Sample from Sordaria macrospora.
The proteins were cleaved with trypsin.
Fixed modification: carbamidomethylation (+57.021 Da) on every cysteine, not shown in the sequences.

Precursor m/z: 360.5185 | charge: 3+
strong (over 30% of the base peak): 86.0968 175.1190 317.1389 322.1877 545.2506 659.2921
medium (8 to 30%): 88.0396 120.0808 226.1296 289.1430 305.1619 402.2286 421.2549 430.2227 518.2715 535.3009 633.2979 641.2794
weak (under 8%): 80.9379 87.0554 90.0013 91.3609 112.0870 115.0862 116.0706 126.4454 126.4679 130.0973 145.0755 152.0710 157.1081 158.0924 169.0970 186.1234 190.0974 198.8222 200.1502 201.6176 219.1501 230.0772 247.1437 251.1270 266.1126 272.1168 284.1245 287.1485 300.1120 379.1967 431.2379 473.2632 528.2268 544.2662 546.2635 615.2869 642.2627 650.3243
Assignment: RCLDNVFR
Conf.: very strong
Modifications: only the fixed ones
Precursor error: -0.5 ppm
Matched intensity: 86%
Protein: Lccl domain-containing protein (SMACR_05177, A0A8S8ZSJ7)
Residues: 90-97
Organism: Sordaria macrospora
Observed mass: 1078.534 Da
Order taken from the database: R1-C2
Fragment assignments:
- 86.0968: immonium L/I
- 87.0554: immonium N
- 88.0396: immonium D
- 112.0870: immonium R-NH3
- 120.0808: immonium F
- 157.1081: y1-H2O
- 158.0924: y1-NH3
- 175.1190: y1
- 219.1501: internal-VF-CO
- 230.0772: internal-DN
- 247.1437: internal-VF
- 289.1430: a2
- 300.1120: b2-NH3
- 305.1619: y2-NH3
- 317.1389: b2
- 322.1877: y2
- 402.2286: a3
- 421.2549: y3
- 430.2227: b3
- 518.2715: y4-NH3
- 528.2268: b4-NH3
- 535.3009: y4
- 545.2506: b4
- 633.2979: y5-NH3
- 641.2794: b5-H2O
- 642.2627: b5-NH3
- 650.3243: y5
- 659.2921: b5